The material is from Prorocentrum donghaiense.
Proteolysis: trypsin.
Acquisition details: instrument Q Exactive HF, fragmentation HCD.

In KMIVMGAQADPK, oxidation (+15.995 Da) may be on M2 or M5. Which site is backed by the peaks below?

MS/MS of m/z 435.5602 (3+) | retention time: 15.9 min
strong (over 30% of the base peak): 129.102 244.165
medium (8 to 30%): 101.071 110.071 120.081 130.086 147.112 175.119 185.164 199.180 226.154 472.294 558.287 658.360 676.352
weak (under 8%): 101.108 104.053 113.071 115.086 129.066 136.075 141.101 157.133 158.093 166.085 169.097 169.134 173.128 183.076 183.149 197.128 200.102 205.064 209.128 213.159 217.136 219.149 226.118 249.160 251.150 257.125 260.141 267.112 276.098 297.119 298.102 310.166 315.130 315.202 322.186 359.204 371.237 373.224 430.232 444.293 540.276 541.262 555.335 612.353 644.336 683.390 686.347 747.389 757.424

The site is M5, and the peptide is written KMIVM(ox)GAQADPK. M5, not M2, is consistent with b2 at 260.141, b3 at 373.224 and b4 at 472.294.

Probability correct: 0.99
Annotated peaks: 244.165 (y2); 129.102 (y1-H2O); 472.294 (b4); 185.164 (internal IV-CO); 147.112 (y1); 226.154 (y2-H2O); 101.071 (Imm-Q); 676.352 (b6); 130.086 (y1-NH3); 558.287 (y5); 213.159 (internal IV); 686.347 (y7); 373.224 (b3); 430.232 (y4); 612.353 (b6-CH4SO); 101.108 (a1); 540.276 (y5-H2O); 200.102 (internal AQ); 747.389 (b7); 205.064 (internal M(ox)G); 129.066 (internal GA); 315.130 (internal QAD); 257.125 (internal GAQ); 541.262 (y5-NH3); 104.053 (Imm-M); 683.390 (b7-CH4SO); 276.098 (internal M(ox)GA); 310.166 (b5^2+); 260.141 (b2)